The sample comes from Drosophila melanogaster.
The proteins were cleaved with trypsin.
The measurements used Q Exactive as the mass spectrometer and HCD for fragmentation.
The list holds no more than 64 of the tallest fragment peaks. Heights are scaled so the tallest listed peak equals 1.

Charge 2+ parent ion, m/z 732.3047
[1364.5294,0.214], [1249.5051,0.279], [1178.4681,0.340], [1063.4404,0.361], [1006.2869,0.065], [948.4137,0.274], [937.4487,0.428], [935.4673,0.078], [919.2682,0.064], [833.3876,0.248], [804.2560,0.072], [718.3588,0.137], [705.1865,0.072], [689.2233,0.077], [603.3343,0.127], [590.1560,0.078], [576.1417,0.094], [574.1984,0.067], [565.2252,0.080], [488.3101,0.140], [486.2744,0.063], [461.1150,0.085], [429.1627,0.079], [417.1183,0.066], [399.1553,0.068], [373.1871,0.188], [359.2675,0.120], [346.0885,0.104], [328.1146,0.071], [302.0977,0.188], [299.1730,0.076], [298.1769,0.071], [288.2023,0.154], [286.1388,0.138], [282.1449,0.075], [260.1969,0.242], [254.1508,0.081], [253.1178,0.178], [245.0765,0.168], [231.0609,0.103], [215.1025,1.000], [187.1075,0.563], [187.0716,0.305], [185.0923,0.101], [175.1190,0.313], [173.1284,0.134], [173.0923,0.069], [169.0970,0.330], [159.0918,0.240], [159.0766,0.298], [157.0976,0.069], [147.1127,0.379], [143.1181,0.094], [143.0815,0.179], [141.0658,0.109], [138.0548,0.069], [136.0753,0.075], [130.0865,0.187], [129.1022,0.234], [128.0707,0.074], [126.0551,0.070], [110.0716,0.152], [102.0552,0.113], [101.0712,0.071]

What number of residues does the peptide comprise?
A total of 13 residues.

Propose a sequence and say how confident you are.
VDADDDDDDEVIK
Estimated confidence: 99%

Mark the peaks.
imm(E) = 102.0552, y1-H2O+ = 129.1022, y1-NH3+ = 130.0865, y1+ = 147.1127, internal DA-CO = 159.0766, internal DA = 187.0716, a2+ = 187.1075, b2+ = 215.1025, internal DD = 231.0609, internal DE = 245.0765, y2+ = 260.1969, b3+ = 286.1388, internal DAD = 302.0977, internal DDD = 346.0885, y3+ = 359.2675, internal DDDD = 461.1150, y4+ = 488.3101, y5+ = 603.3343, y6+ = 718.3588, y7+ = 833.3876, y8+ = 948.4137, y9+ = 1063.4404, y10+ = 1178.4681, y11+ = 1249.5051, y12+ = 1364.5294

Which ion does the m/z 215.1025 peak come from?
The ion b2+ gives the peak at m/z 215.1025; it corresponds to the first 2 residues (VD), charge 1+.

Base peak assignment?
The ion b2+ accounts for m/z 215.1025: the first 2 residues (VD), charge 1+.

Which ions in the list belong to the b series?
b2 and b3.

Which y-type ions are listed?
y1, y2, y3, y4, y5, y6, y7, y8, y9, y10, y11 and y12.